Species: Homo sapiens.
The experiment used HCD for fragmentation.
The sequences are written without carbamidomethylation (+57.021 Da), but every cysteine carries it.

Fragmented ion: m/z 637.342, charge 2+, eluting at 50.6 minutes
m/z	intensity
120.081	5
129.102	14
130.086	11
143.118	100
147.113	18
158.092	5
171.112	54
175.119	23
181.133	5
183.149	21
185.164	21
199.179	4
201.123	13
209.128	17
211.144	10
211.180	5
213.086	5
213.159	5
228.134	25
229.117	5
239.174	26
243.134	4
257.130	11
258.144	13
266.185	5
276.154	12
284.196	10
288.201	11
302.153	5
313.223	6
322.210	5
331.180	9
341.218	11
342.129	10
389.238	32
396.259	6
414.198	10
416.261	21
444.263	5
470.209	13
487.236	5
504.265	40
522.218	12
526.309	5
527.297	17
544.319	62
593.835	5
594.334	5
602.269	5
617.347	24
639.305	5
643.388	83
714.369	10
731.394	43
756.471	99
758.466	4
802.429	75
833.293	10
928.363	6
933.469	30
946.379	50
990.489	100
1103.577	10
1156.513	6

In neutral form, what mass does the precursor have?
Taking the proton mass 1.00728 off the m/z and then multiplying by 2 gives 1272.669 Da.

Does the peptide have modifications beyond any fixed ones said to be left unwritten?
No, none to report.

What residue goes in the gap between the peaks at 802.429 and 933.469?
The gap is 131.040, which matches methionine (M), residue mass 131.040.

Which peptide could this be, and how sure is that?
GLLGMANIDLEK
Chance of being right: 0.99

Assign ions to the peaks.
147.113 y1+, 276.154 y2+, 389.238 y3+, 504.265 y4+, 617.347 y5+, 731.394 y6+, 802.429 y7+, 933.469 y8+, 990.489 y9+, 1103.577 y10+, 171.112 b2+, 284.196 b3+, 341.218 b4+, 129.102 y1-H2O+, 130.086 y1-NH3+, 258.144 y2-H2O+, 487.236 y4-NH3+, 714.369 y6-NH3+, 266.185 b3-H2O+, 143.118 a2+, 313.223 a4+, 201.123 internal ID-CO, 228.134 internal NI, 229.117 internal ID, 243.134 internal LE, 302.153 internal LGM, 414.198 internal ANID

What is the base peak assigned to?
Peak at m/z 143.118, assigned a2+: the first 2 residues (GL), charge 1+, minus CO.